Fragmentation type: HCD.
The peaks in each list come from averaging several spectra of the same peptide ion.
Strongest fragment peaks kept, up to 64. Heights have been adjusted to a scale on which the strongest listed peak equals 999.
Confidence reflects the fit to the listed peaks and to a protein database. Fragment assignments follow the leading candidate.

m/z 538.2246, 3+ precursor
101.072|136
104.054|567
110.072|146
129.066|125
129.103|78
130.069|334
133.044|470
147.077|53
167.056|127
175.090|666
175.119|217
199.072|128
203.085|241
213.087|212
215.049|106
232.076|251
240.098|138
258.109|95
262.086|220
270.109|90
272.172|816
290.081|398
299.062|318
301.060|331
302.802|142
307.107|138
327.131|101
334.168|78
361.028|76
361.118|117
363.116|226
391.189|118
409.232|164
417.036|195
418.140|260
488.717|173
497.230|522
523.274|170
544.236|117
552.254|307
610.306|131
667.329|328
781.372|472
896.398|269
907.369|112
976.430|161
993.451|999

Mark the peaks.
m/z 101.072: Q immonium
m/z 104.054: M immonium
m/z 110.072: H immonium
m/z 133.044: C(cam) immonium
m/z 175.090: a2
m/z 175.119: y1
m/z 203.085: b2
m/z 213.087: internal PD
m/z 232.076: internal AC[+57.0215]
m/z 240.098: internal EQ-H2O
m/z 258.109: internal EQ
m/z 262.086: internal C[+57.0215]E-CO
m/z 272.172: y2
m/z 290.081: internal C[+57.0215]E
m/z 327.131: internal PDN
m/z 334.168: y6^2
m/z 361.118: internal AC[+57.0215]E
m/z 363.116: b3
m/z 391.189: y7^2
m/z 409.232: y3
m/z 418.140: internal C[+57.0215]EQ
m/z 488.717: y9-NH3^2
m/z 497.230: y9^2
m/z 523.274: y4
m/z 552.254: y10-H2O^2
m/z 610.306: y5
m/z 667.329: y6
m/z 781.372: y7
m/z 896.398: y8
m/z 976.430: y9-NH3
m/z 993.451: y9

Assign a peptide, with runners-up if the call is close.
MAC[+57.0215]EQPDNGSNHPR - 0.99